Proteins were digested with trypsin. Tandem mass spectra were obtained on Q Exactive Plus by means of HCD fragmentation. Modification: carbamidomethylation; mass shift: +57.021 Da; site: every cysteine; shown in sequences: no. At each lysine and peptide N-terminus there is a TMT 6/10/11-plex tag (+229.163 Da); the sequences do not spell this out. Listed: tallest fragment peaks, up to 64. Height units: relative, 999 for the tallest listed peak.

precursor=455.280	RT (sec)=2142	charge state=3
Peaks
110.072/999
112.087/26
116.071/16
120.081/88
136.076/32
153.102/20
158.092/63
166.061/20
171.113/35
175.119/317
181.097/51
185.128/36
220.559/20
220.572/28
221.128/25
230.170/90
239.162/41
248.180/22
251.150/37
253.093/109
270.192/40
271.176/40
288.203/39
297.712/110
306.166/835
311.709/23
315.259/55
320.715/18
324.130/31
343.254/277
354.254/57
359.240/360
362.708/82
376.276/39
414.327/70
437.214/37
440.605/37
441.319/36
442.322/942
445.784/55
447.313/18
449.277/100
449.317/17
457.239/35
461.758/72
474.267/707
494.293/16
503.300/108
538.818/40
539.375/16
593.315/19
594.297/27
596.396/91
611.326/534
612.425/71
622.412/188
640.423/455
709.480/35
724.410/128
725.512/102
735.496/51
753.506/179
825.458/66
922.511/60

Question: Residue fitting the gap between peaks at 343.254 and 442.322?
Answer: With a residue mass of 99.068, valine (V) matches the gap of 99.068.

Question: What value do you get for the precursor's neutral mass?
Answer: 1362.818 Da, calculated as (m/z − 1.00728) × 3.

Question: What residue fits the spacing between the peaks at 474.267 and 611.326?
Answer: The gap amounts to 137.059; the matching residue is histidine (H) at residue mass 137.059.

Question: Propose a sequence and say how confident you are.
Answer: LVPTLHDALR
ID confidence: 99%
Runners-up: nothing close

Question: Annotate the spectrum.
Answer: 110.072 imm H; 112.087 imm R-NH3; 158.092 y1-NH3; 175.119 y1; 185.128 int. AL; 230.170 intact tag; 251.150 int. LH; 253.093 int. HD; 270.192 y2-H2O; 271.176 y2-NH3; 288.203 y2; 306.166 y5^2+; 315.259 a1; 324.130 int. HDA; 343.254 b1; 359.240 y3; 362.708 y6^2+; 414.327 a2; 437.214 int. LHDA; 442.322 b2; 445.784 b6^2+; 449.277 precursor-H2O^3+; 457.239 y4-NH3; 461.758 y8^2+; 474.267 y4; 494.293 b7-H2O^2+; 503.300 b7^2+; 538.818 b8^2+; 539.375 b3; 593.315 y5-H2O; 594.297 y5-NH3; 611.326 y5; 612.425 a4; 622.412 b4-H2O; 640.423 b4; 724.410 y6; 725.512 a5; 735.496 b5-H2O; 753.506 b5; 825.458 y7; 922.511 y8

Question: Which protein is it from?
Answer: 4Fe-4S dicluster domain-containing protein (E8L03_10985, A0ABX6NFS2), residues 243 to 252; number of other genes with the same peptide: 1.

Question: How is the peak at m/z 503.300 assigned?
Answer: The identity of the m/z 503.300 peak is b7^2+: the first 7 residues (LVPTLHD), charge 2+.